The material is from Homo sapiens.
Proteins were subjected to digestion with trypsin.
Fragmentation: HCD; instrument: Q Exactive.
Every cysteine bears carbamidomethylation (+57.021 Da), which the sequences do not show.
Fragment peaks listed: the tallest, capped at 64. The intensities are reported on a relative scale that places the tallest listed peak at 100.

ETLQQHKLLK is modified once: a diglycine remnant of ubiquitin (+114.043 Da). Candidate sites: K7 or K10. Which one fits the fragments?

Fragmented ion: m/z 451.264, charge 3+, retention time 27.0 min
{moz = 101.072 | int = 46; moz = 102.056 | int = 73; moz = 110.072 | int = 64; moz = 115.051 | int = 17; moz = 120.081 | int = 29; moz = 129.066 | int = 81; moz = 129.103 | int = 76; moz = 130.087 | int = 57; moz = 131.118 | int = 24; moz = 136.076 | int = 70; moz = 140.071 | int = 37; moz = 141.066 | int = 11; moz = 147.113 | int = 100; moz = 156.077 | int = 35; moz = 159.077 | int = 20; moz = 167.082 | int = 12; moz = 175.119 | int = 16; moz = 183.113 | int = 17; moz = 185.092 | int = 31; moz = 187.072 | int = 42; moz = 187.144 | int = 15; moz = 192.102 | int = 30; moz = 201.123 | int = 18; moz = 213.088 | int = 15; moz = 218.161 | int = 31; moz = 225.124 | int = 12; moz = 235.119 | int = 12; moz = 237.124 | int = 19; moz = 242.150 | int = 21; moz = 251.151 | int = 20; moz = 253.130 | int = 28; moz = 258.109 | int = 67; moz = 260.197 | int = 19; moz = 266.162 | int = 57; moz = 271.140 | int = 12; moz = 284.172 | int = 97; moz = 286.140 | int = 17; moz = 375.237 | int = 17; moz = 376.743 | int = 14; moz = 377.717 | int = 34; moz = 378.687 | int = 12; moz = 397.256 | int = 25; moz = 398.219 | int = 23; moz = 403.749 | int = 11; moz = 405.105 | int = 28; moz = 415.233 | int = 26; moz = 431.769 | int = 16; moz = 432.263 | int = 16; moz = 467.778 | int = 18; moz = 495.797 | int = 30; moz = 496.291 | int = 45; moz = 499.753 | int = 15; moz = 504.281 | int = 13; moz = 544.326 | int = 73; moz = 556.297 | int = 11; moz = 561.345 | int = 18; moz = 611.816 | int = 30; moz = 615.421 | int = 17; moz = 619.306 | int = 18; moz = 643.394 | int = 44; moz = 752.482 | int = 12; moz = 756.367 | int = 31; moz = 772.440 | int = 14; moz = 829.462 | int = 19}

For y1 at 147.113, y3^2 at 187.144 and y2 at 260.197, K7 gives a match and placement on K10 gives none. The answer is K7, corresponding to ETLQQHK[GG]LLK.

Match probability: 99%
Peak identities:
147.11 y1
129.10 y1-H2O
102.06 a1
110.07 H immonium
130.09 y1-NH3
101.07 Q immonium
496.29 y7-NH3^2
260.20 y2
561.35 y8^2
615.42 y4
432.26 y6-NH3^2
187.14 y3^2
213.09 b2-H2O
376.74 y5^2
752.48 y5